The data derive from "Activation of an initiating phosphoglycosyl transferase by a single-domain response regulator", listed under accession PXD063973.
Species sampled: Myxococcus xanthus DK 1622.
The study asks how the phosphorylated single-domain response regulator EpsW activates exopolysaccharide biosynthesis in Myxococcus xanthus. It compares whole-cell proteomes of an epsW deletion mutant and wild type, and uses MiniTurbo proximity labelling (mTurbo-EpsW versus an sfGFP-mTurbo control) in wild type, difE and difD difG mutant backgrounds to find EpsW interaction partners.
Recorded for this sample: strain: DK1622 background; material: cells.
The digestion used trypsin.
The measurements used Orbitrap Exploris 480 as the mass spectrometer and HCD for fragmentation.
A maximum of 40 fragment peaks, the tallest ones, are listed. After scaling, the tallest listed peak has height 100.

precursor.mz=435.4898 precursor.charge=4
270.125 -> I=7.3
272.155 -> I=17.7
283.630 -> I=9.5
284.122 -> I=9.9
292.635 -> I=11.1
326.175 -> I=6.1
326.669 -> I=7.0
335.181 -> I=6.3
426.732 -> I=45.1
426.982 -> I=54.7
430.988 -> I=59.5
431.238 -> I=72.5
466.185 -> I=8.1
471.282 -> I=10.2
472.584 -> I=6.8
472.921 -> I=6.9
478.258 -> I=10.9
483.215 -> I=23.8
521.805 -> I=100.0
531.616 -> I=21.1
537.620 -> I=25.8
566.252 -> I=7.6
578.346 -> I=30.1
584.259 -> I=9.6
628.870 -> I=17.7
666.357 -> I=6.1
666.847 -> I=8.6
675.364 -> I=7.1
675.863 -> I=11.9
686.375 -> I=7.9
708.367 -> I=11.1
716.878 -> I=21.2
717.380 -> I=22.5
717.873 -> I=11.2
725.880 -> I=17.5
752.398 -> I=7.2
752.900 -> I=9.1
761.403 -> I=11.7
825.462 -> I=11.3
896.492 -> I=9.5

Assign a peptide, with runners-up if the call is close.
KC[Carbamidomethyl]GHTITVRPAGATAAK (99%)

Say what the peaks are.
471.28 y10^2; 521.81 y11^2; 578.35 y12^2; 628.87 y13^2; 537.62 y16^3; 483.22 b4; 584.26 b5; 292.64 b5^2; 675.36 b13^2; 725.88 b14^2; 761.40 b15^2; 531.62 b16^3; 335.18 y8-17^2; 825.46 y9-17; 466.19 b4-17; 566.25 b5-18; 283.63 b5-18^2; 284.12 b5-17^2; 666.36 b13-18^2; 666.85 b13-17^2; 716.88 b14-18^2; 752.40 b15-18^2; 430.99 parent-18^4; 431.24 parent-17^4; 717.38 b14-18^2 13C; 752.90 b15-18^2 13C

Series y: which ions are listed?
y10, y11, y12, y13 and y16.

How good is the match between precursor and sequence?
The error is -0.4 ppm relative to the theoretical m/z of 435.4900.

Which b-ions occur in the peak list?
b4, b5, b13, b14, b15 and b16.